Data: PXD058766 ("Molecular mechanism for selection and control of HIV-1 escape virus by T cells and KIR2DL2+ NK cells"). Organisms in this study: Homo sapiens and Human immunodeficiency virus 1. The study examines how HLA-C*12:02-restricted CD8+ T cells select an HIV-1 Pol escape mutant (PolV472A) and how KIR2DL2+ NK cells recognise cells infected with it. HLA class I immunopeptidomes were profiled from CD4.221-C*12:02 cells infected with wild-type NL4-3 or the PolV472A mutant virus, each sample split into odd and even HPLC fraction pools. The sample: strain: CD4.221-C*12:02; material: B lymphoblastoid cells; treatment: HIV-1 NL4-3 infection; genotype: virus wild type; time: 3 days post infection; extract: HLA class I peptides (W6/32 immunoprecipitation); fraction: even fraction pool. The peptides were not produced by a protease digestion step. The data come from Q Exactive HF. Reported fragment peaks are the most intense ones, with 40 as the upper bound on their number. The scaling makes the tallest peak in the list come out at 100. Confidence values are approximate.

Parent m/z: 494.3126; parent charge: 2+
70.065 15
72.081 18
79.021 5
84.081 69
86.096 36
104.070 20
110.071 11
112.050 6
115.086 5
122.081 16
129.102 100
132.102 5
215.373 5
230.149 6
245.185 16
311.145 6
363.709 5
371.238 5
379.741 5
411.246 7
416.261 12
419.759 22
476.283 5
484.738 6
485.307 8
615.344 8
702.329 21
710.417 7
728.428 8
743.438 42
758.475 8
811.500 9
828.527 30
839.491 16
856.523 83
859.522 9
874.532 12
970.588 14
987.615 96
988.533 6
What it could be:
* KTKEAGKIL	99%
Precursor mass error: -1.8 ppm; Share of listed intensity explained: 59%; Bonds covered: 5 of 8; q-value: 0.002; From protein: Glutathione synthetase (GSS, P48637); Organism: Homo sapiens; Measured neutral mass: 986.611 Da; Order taken from the database: K3-G6
Explained peaks: y1 = 132.102, y2 = 245.185, y7 = 758.475, y7 2+ = 379.741, y8 = 859.522, b2 = 230.149, b6 = 615.344, b7 = 743.438, b8 = 856.523, b7-NH3 2+ = 363.709, b8-NH3 = 839.491, b8-H2O 2+ = 419.759, a8 = 828.527, p-H2O 2+ = 485.307, p = 987.615, imm(K-NH3) = 84.081, imm(L/I) = 86.096